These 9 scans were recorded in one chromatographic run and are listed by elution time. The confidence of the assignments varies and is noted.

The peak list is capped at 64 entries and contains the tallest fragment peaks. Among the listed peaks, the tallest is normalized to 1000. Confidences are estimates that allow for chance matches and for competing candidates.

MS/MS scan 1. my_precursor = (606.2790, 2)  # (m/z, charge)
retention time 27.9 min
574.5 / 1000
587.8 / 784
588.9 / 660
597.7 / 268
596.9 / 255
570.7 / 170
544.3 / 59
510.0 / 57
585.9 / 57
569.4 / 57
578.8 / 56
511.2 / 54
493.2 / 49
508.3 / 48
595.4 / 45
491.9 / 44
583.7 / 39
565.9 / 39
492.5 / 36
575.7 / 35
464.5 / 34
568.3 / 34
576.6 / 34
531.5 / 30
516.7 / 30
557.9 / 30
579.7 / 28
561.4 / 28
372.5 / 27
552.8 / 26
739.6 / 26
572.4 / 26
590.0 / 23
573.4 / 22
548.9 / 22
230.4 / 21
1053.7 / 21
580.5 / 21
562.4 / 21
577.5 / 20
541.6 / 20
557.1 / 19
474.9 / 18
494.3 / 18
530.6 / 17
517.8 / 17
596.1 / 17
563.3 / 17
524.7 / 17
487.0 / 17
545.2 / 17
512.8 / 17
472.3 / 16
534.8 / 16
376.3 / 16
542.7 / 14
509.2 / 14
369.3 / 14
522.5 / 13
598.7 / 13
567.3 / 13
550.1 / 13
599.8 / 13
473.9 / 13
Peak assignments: none
Hits: unknown

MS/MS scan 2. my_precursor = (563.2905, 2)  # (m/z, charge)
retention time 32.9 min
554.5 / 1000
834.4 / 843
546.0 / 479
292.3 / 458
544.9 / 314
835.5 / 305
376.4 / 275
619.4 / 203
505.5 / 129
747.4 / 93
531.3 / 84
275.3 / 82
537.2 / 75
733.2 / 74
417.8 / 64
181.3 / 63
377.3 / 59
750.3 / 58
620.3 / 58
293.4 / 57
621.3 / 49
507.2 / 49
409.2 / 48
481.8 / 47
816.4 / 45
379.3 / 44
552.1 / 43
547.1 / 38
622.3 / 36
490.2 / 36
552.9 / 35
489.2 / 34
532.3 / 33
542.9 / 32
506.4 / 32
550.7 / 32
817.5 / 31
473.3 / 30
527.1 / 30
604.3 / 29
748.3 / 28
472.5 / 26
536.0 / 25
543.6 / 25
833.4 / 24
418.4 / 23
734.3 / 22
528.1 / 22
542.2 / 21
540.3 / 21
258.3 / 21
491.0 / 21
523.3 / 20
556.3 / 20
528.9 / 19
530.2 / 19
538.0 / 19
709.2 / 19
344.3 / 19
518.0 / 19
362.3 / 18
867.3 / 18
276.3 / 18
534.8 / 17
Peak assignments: 376.4 (y1 +K[TMT6plex]) | 505.5 (y2 +E) | 619.4 (y3 +N) | 747.4 (y4 +Q) | 834.4 (y5 +S) | 417.8 (y5^2+) | 379.3 (b3 +YQS) | 507.2 (b4 +Q) | 750.3 (b6 +NE) | 816.4 (y5-H2O) | 275.3 (b2-NH3) | 489.2 (b4-H2O) | 490.2 (b4-NH3) | 604.3 (b5-NH3) | 733.2 (b6-NH3) | 554.5 (parent-H2O^2+) | 377.3 (y1 isotope) | 506.4 (y2 isotope) | 620.3 (y3 isotope) | 734.3 (b6-NH3 isotope) | 748.3 (y4 isotope) | 817.5 (y5-H2O isotope) | 835.5 (y5 isotope)
Hits:
1) YQSQNEK[TMT6plex] (very high, 99%)
Molecular formula: C45[13C]4H77N12[15N]O17
Precursor mass error: -0.0 ppm
Backbone bonds with an ion: 5 of 6
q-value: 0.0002

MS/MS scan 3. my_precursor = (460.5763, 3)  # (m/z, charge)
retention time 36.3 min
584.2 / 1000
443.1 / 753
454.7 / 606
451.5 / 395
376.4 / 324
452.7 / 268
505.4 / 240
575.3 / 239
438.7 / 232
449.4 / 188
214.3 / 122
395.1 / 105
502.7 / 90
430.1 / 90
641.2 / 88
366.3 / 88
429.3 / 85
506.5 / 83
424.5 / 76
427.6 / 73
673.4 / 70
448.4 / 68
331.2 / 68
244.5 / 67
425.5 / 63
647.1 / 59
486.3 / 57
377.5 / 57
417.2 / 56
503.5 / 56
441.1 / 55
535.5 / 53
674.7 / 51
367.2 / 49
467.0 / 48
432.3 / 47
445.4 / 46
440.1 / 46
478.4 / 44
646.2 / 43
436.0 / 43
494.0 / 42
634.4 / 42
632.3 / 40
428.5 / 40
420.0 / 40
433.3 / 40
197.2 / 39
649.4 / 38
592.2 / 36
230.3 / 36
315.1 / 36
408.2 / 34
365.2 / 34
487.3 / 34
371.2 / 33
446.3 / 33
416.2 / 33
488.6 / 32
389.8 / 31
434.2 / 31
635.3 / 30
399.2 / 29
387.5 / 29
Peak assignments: 376.4 (y1 +K[TMT6plex]) | 366.3 (y4^2+ +PEE) | 395.1 (y5^2+ +G) | 584.2 (y9^2+) | 641.2 (y10^2+ +N) | 214.3 (b2 +VN) | 448.4 (b4 +PH) | 649.4 (b7 +GSG) | 502.7 (b10^2+ +PEE) | 429.3 (b9-H2O^2+ or y6-H2O^2+) | 505.4 (y2 or b5) | 454.7 (parent-H2O^3+) | 377.5 (y1 isotope)
Hits:
1) VNPHGSGPEEK[TMT6plex] (very high, 99%)
Molecular formula: C56[13C]4H95N16[15N]O20
Precursor mass error: +1.9 ppm
Backbone bonds with an ion: 6 of 10
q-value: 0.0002

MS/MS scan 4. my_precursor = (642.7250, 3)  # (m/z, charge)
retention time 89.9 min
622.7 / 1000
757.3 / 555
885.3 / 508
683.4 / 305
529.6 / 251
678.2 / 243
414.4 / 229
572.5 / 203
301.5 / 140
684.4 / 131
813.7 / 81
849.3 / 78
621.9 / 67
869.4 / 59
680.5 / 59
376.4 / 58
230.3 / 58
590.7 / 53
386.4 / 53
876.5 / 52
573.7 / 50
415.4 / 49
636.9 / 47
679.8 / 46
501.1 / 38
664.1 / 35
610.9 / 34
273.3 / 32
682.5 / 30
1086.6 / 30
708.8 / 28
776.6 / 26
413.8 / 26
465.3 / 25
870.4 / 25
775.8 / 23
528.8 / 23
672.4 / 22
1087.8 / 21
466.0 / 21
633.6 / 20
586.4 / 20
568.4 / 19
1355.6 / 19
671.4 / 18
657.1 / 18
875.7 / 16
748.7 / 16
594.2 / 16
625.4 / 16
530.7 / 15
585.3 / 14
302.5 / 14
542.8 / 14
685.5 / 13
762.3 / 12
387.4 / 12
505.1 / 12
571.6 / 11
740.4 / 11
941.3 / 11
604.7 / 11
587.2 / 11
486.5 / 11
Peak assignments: 376.4 (y1 +K[TMT6plex]) | 572.5 (y3 +PV) | 501.1 (y5^2+ +AK[TMT6plex]) | 529.6 (y6^2+ +G) | 622.7 (y8^2+ +GE) | 708.8 (y10^2+ +GN[Deamidated]) | 757.3 (y11^2+ +P) | 813.7 (y12^2+ +L) | 301.5 (b1 +[TMT6plex]-A) | 414.4 (b2 +L) | 683.4 (b5 +PGN[Deamidated]) | 869.4 (b7 +GE) | 678.2 (b10^2+ +GAK[TMT6plex]) | 273.3 (a1) | 386.4 (a2) | 636.9 (parent-H2O^3+) | 415.4 (b2 isotope) | 573.7 (y3 isotope) | 684.4 (b5 isotope) | 870.4 (b7 isotope)
Hits:
1) [TMT6plex]-ALPGN[Deamidated]GEGAK[TMT6plex]PVK[TMT6plex] (very high, 98%)
Molecular formula: C78[13C]12H151N18[15N]3O24
Precursor mass error: -1.2 ppm
Backbone bonds with an ion: 8 of 12
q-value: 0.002

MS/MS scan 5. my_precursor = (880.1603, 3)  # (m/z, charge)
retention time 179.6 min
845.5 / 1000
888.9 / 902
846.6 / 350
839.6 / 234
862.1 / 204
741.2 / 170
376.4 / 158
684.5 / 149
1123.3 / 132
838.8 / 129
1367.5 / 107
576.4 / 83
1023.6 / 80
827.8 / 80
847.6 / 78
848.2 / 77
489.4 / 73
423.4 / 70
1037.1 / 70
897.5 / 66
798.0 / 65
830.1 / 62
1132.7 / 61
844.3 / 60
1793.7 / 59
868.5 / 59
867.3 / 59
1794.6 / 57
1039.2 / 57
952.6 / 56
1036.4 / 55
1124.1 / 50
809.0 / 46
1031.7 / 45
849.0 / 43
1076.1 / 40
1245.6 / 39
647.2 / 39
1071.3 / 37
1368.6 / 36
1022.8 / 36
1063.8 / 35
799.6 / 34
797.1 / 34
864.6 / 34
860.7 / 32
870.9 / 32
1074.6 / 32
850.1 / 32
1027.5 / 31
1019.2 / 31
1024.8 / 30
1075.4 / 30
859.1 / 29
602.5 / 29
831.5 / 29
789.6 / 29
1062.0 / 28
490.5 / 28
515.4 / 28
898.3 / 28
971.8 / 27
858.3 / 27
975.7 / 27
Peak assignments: 376.4 (y1 +K[TMT6plex]) | 489.4 (y2 +L) | 576.4 (y3 +S) | 845.5 (y6 +PTA) | 423.4 (y6^2+) | 1036.4 (y18^2+) | 867.3 (b8) | 1367.5 (b13) | 684.5 (b13^2+) | 741.2 (b14^2+ +I) | 848.2 (b16^2+ +LT) | 897.5 (b17^2+ +V) | 838.8 (b16-H2O^2+) | 888.9 (b17-H2O^2+) | 1123.3 (b22-H2O^2+) | 490.5 (y2 isotope) | 846.6 (y6 isotope) | 1368.6 (b13 isotope)
Hits:
1) NLGPWGELATDNVILTVPTASLK[TMT6plex] (high, 90%)
Molecular formula: C117[13C]4H197N28[15N]O36
Precursor mass error: +0.4 ppm
Backbone bonds with an ion: 9 of 22
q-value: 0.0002

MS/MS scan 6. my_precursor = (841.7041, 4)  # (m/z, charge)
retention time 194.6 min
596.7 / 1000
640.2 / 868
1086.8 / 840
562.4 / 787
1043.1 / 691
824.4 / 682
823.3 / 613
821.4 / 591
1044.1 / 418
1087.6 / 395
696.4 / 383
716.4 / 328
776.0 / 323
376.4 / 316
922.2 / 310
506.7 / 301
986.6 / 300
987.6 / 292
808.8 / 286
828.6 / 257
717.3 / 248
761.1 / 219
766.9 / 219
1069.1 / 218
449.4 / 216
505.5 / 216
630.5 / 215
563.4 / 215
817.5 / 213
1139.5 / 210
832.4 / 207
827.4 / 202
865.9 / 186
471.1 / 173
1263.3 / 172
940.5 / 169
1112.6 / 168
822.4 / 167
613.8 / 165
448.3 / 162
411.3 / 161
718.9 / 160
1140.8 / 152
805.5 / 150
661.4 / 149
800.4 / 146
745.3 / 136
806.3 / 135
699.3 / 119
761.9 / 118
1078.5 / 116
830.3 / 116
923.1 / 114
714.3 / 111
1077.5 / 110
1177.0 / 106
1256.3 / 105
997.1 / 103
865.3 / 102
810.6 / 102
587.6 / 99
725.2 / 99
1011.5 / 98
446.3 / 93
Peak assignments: 376.4 (y1 +K[TMT6plex]) | 505.5 (y2 +E) | 562.4 (y3 +G) | 661.4 (y4 +V) | 821.4 (y5 +C[Carbamidomethyl]) | 411.3 (y5^2+) | 596.7 (y9^2+) | 640.2 (y10^2+ +S) | 761.1 (y12^2+ +EL) | 817.5 (y13^2+ +L) | 1069.1 (y17^2+) | 1112.6 (y18^2+ +S) | 1177.0 (y19^2+ +Q) | 714.3 (b5) | 940.5 (b7 +IL) | 1011.5 (b8 +A) | 922.2 (b15^2+) | 986.6 (b16^2+ +E) | 1043.1 (b17^2+ +L) | 1086.8 (b18^2+ +S) | 696.4 (y11^2+ or b5-H2O) | 1077.5 (y8-NH3 or b18-H2O^2+) | 563.4 (y3 isotope) | 822.4 (y5 isotope)
Hits:
1) [TMT6plex]-GIINSILAQSC[Carbamidomethyl]TEILELSPSSVC[Carbamidomethyl]VGEK[TMT6plex] as its M+1 isotope (very high, 99%)
Molecular formula: C139[13C]8H250N34[15N]2O48S2
Backbone bonds with an ion: 15 of 26
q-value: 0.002

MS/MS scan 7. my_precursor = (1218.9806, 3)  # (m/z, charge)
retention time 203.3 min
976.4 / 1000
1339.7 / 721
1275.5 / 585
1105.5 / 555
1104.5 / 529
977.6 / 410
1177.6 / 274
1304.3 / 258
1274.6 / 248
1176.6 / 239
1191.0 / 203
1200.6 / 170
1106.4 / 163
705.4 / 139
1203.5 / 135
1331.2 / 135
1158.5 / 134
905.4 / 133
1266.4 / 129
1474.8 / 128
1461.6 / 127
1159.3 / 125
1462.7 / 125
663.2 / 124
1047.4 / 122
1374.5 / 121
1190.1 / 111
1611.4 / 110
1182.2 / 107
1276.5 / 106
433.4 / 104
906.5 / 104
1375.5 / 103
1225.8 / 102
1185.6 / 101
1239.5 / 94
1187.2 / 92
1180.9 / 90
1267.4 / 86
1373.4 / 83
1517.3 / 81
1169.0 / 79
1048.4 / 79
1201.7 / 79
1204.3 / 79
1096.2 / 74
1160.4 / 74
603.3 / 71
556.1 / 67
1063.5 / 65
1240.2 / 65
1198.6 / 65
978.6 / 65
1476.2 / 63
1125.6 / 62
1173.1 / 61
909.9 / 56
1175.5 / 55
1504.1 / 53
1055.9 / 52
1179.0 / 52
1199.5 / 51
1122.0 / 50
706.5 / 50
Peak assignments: 603.3 (y4) | 1047.4 (y8) | 1104.5 (y9 +G) | 1203.5 (y10 +V) | 1274.6 (y11 +A) | 1239.5 (y22^2+) | 1374.5 (y25^2+ +ASI) | 1474.8 (y27^2+ +SI) | 705.4 (b5) | 905.4 (b7 +SI) | 1063.5 (b9 +AS) | 1176.6 (b10 +I) | 909.9 (b16^2+) | 1190.1 (b21^2+) | 1225.8 (b22^2+ +A) | 1275.5 (b23^2+ +V) | 1185.6 (y10-H2O) | 1158.5 (b10-H2O) | 976.4 (y7 or b8) | 1461.6 (b27^2+ or b13) | 706.5 (b5 isotope) | 1048.4 (y8 isotope) | 1204.3 (y10 isotope)
Hits:
1) [TMT6plex]-SAFGISIASIGDINQDGFQDIAVGAPFEGLGK[TMT6plex] as its M+2 isotope (moderate, 70%)
2) [TMT6plex]-SAFGISIASIGDIN[Deamidated]QDGFQDIAVGAPFEGLGK[TMT6plex] as its M+1 isotope (very low, 10%)
3) [TMT6plex]-SAFGISIASIGDINQDGFQ[Deamidated]DIAVGAPFEGLGK[TMT6plex] as its M+1 isotope (very low, 10%)

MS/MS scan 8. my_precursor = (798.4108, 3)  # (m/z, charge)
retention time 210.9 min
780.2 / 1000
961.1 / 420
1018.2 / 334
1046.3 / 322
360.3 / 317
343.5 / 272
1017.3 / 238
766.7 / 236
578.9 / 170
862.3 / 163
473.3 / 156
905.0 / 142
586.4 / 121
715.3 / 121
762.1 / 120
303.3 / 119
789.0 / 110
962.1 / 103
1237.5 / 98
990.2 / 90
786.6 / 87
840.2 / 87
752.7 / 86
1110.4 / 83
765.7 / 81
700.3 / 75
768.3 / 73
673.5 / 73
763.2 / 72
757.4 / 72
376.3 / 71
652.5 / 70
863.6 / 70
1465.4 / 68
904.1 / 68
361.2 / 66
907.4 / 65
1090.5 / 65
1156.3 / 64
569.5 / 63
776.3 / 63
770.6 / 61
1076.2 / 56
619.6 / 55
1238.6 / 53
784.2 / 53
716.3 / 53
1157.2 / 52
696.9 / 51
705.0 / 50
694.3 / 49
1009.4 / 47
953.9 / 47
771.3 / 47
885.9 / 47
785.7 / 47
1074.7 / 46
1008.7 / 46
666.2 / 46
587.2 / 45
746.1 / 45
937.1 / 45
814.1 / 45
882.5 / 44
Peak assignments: 303.3 (y3 +GAR) | 360.3 (y4 +G) | 473.3 (y5 +I) | 586.4 (y6 +L) | 715.3 (y7 +E) | 862.3 (y8 +F) | 1090.5 (y10 +DI) | 1237.5 (y11 +F) | 619.6 (y11^2+) | 578.9 (b10^2+) | 652.5 (b11^2+ +F) | 766.7 (b13^2+ +DI) | 840.2 (b14^2+ +F) | 961.1 (b16^2+ +EL) | 1046.3 (b18^2+ +IG) | 1074.7 (b19^2+ +G) | 1110.4 (b20^2+ +A) | 757.4 (b13-H2O^2+) | 361.2 (y4 isotope) | 587.2 (y6 isotope) | 716.3 (y7 isotope) | 1238.6 (y11 isotope)
Hits:
1) [TMT6plex]-IPESGGDN[Deamidated]GVFDIFELIGGAR (high, 90%)
Molecular formula: C104[13C]4H166N25[15N]O35
Precursor mass error: -0.3 ppm
Backbone bonds with an ion: 10 of 20
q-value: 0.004

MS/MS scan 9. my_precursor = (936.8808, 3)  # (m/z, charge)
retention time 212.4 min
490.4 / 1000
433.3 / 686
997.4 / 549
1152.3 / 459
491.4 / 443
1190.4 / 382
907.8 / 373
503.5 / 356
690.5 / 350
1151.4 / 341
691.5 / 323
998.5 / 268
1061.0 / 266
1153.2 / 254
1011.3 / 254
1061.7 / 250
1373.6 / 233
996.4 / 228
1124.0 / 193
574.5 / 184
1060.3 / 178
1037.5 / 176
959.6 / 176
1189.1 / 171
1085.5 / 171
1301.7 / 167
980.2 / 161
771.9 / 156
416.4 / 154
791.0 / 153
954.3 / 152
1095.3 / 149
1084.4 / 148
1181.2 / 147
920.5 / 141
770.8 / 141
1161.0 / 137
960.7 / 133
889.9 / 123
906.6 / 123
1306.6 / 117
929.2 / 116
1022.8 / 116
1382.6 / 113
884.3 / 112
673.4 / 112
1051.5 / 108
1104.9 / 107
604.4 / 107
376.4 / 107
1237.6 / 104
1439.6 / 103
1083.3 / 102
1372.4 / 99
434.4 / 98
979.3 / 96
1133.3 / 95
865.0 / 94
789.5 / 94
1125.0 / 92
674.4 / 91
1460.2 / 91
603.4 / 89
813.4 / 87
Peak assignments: 376.4 (y1 +K[TMT6plex]) | 433.3 (y2 +G) | 490.4 (y3 +G) | 603.4 (y4 +L) | 690.5 (y5 +S) | 789.5 (y6 +V) | 959.6 (y8 +GL) | 954.3 (b19^2+) | 1060.3 (b21^2+ +LV) | 1151.4 (b23-H2O^2+) | 434.4 (y2 isotope) | 491.4 (y3 isotope) | 960.7 (y8 isotope)
Hits:
1) DQAVENILLSPLVVASSLGLVSLGGK[TMT6plex] (high, 90%)
Molecular formula: C123[13C]4H219N30[15N]O39
Precursor mass error: -0.2 ppm
Backbone bonds with an ion: 8 of 25
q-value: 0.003

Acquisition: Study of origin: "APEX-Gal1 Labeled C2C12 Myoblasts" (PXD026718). The sample is from Mus musculus. Sample details: strain: C2C12; material: myoblast cells; treatment: APEX-galectin-1 proximity labeling; extract: streptavidin enrichment of biotinylated proteins. Peptides were produced with trypsin as the protease. The fragmentation method was CID, and the measurements were made on Orbitrap Fusion. Fragment m/z values are accurate only to about 0.5.